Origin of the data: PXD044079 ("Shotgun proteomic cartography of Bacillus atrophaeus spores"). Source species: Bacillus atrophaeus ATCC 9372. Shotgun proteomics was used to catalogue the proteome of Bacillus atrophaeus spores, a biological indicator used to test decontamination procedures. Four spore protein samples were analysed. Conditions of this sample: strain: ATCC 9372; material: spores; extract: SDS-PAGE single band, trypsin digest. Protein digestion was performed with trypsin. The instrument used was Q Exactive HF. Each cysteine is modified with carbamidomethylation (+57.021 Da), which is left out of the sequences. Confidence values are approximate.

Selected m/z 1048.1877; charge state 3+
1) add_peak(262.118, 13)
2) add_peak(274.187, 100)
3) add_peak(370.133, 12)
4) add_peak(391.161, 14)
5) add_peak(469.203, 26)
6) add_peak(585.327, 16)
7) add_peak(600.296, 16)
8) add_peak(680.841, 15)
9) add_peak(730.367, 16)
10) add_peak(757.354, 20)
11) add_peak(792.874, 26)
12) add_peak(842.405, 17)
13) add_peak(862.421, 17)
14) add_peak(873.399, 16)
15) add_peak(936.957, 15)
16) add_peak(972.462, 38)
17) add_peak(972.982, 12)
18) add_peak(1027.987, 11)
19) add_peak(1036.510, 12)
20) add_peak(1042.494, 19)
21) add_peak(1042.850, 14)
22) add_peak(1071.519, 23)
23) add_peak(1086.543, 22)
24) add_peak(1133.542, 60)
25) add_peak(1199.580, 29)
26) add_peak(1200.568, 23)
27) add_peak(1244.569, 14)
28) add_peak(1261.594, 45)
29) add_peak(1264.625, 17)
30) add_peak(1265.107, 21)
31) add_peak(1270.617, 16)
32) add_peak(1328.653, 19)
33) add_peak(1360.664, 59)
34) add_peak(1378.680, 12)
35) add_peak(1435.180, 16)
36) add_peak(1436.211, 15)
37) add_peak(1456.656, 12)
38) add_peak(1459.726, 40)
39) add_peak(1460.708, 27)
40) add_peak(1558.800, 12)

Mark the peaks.
- y2 +VR, 274.187
- y7, 862.421
- y10 +GDV, 1133.542
- y11 +Q, 1261.594
- y12 +V, 1360.664
- y12++, 680.841
- y13 +V, 1459.726
- y13++, 730.367
- y14 +V, 1558.800
- y18++, 936.957
- y20++ +QA, 1036.510
- y24++, 1264.625
- y25++ +K, 1328.653
- b8, 873.399
- b9 +V, 972.462
- b10 +V, 1071.519
- b11 +Q, 1199.580
- b11++, 600.296
- b12 +A, 1270.617
- b15++ +GGE, 757.354
- b16++ +A, 792.874
- b17++ +V, 842.405
- b28++, 1435.180
- y11-NH3, 1244.569
- y20-NH3++, 1027.987
- b4-H2O, 370.133
- b5-H2O, 469.203
- precursor-NH3+++, 1042.494

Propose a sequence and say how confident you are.
DANSVKEEVVQAGGEAVVVQGDVTKEDDVR
Est. probability: 0.99